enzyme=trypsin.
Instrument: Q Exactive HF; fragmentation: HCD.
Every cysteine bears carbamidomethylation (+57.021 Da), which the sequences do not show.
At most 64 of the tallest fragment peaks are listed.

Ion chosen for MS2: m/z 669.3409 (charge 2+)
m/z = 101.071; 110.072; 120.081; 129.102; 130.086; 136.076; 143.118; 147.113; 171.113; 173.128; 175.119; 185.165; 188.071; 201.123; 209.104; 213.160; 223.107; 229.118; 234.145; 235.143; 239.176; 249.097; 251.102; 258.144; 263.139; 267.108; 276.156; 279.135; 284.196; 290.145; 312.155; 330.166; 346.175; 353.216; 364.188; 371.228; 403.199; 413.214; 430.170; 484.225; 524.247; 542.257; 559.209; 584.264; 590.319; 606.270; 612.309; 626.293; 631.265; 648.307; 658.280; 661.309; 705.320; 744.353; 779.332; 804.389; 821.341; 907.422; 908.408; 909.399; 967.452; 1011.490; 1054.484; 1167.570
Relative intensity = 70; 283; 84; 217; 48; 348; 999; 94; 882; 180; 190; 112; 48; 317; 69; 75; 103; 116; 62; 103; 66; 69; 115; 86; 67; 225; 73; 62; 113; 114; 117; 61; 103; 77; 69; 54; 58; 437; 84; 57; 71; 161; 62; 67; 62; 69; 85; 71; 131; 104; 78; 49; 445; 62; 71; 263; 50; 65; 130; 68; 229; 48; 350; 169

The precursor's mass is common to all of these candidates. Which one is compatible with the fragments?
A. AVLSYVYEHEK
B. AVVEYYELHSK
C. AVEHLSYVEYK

A

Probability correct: 99%
Interpreted peaks:
immonium H	110.072
y1-H2O+	129.102
y1-NH3+	130.086
immonium Y	136.076
a2+	143.118
y1+	147.113
b2+	171.113
int(LS-CO)	173.128
int(VL-CO)	185.165
int(LS)	201.123
int(VL)	213.160
int(SY-CO)	223.107
int(YV-CO)	235.143
int(EH-H2O)	249.097
int(SY)	251.102
y2-H2O+	258.144
int(YV)	263.139
int(EH)	267.108
y2+	276.156
b3+	284.196
int(LSY-H2O)	346.175
b4-H2O+	353.216
int(LSY)	364.188
b4+	371.228
y3+	413.214
int(YEH)	430.170
y7++	484.225
y4-H2O+	524.247
y4+	542.257
y5+	705.320
y6+	804.389
y7+	967.452
y8+	1054.484
y9+	1167.570